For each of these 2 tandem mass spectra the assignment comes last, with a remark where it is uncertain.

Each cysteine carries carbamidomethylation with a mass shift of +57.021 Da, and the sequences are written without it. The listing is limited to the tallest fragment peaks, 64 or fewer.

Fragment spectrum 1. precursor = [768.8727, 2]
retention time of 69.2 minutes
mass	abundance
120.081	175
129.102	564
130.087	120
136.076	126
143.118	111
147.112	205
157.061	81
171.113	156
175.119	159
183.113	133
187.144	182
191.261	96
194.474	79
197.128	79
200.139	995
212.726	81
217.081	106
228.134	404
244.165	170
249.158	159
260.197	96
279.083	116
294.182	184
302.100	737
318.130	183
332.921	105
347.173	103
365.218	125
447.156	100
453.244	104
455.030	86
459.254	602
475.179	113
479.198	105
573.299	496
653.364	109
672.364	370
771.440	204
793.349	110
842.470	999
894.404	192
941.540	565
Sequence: TDTM(+15.99)MVAVVNPNTK (likely); TDTMM(+15.99)VAVVNPNTK (long shot)
Positional isomers that this scan does not fully resolve.
Taxon: Liquorilactobacillus hordei
Fragment ions for the first candidate:
129.102  y1-18
130.087  y1-17
147.112  y1
217.081  b2
318.130  b3
447.156  b4-18
459.254  y4
479.198  int TM(+15.99)MV
573.299  y5
672.364  y6
771.440  y7
842.470  y8
941.540  y9

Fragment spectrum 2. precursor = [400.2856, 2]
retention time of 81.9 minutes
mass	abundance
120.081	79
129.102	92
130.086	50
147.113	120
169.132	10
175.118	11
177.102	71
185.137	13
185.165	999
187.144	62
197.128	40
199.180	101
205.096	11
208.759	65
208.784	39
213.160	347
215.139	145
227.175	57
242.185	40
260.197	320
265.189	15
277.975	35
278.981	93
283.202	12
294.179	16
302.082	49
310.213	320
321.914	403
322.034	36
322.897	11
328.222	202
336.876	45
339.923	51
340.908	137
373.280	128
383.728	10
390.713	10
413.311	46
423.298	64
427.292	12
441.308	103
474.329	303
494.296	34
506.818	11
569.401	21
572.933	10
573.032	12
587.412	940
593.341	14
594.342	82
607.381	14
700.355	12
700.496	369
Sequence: VLITILK (toss-up); VLLTIIK (toss-up)
Leucine and isoleucine cannot be told apart here.
Fragment ions for the first candidate:
129.102  y1-18
130.086  y1-17
147.113  y1
185.165  a2
187.144  int IT-28
197.128  int IT-18
199.180  int LI-28
213.160  b2
215.139  int IT
227.175  int LI
242.185  y2-18
260.197  y2
310.213  int LIT-18
328.222  int LIT
373.280  y3
427.292  b4
441.308  int LITI
474.329  y4
569.401  y5-18
587.412  y5
700.496  y6

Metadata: enzyme=trypsin. For these measurements the instrument was Q Exactive HF and fragmentation was done by HCD.